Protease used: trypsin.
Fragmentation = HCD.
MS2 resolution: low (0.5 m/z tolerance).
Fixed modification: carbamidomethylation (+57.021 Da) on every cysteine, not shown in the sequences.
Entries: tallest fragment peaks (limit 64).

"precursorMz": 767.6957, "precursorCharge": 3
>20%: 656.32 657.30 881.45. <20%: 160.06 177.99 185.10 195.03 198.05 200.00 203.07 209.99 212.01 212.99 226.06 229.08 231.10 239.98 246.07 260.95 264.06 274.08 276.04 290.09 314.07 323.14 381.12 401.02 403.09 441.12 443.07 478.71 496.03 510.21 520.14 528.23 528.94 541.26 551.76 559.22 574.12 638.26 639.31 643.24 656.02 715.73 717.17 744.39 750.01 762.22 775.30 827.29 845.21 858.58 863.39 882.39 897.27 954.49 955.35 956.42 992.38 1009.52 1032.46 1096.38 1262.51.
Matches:
- TESSDIETETAQQPQPPSVEK, 0.99
Molecular formula: C95H153N25O41
Theoretical neutral mass: 2300.0656 Da
Backbone bonds with an ion: 9 of 20
Measured neutral mass: 2300.065 Da
Order not shown by the fragments: T1-E2, S3-D5, I6-E7, T8-E9, T10-Q12, P14-Q15, P17-V19, E20-K21
Explained peaks: [(203.07, "a2"), (231.10, "b2"), (276.04, "y2"), (290.09, "a3"), (520.14, "b5"), (541.26, "y5-H2O"), (559.22, "y5"), (656.32, "y6"), (657.30, "y6 M+1"), (762.22, "b7"), (881.45, "y8"), (882.39, "y8 M+1"), (992.38, "b9"), (1009.52, "y9")]